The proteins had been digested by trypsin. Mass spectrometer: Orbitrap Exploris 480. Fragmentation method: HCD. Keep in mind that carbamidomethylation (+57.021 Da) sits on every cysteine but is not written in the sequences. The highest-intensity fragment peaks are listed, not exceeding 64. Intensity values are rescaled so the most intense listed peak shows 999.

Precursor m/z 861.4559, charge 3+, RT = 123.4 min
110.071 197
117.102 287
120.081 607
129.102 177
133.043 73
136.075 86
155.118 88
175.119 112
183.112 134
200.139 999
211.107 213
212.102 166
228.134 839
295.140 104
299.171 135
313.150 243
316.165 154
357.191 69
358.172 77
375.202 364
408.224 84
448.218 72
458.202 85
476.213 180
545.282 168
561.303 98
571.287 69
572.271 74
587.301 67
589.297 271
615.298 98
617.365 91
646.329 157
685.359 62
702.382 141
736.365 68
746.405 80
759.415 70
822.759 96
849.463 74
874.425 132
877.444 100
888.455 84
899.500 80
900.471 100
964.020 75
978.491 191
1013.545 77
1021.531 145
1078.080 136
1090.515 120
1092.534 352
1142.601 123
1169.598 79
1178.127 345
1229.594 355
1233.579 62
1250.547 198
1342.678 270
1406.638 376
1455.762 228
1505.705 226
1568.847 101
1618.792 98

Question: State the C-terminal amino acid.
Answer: Arginine [R].

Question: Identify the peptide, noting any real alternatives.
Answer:
#1 VQAELDETKIILHNTMESLLER (0.99)

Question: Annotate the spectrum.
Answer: 200.139: a(2)+ | 228.134: b(2)+ | 1229.594: y(10)+ | 1092.534: y(9)+ | 1342.678: y(11)+ | 1455.762: y(12)+ | 211.107: b(2)-NH3+ | 110.071: immonium H | 978.491: y(8)+ | 1021.531: y(17)++ | 1078.080: y(18)++ | 299.171: b(3)+ | 1142.601: y(19)++ | 175.119: y(1)+ | 1568.847: y(13)+ | 877.444: y(7)+ | 615.298: y(10)++ | 617.365: y(5)+ | 899.500: y(15)++ | 746.405: y(6)+ | 1169.598: y(20)-NH3++ | 964.020: y(16)++
Likely co-fragmented peptide: NLFPNTYLIVGVCSDELTHNFK (3+, m/z 861.10): 375.202: b(3)+ | 408.224: y(3)+ | 545.282: y(4)+ | 646.329: y(5)+ | 759.415: y(6)+ | 888.455: y(7)+ | 1090.515: y(9)+ | 1250.547: y(10)+ | 1406.638: y(12)+ | 1505.705: y(13)+ | 1618.792: y(14)+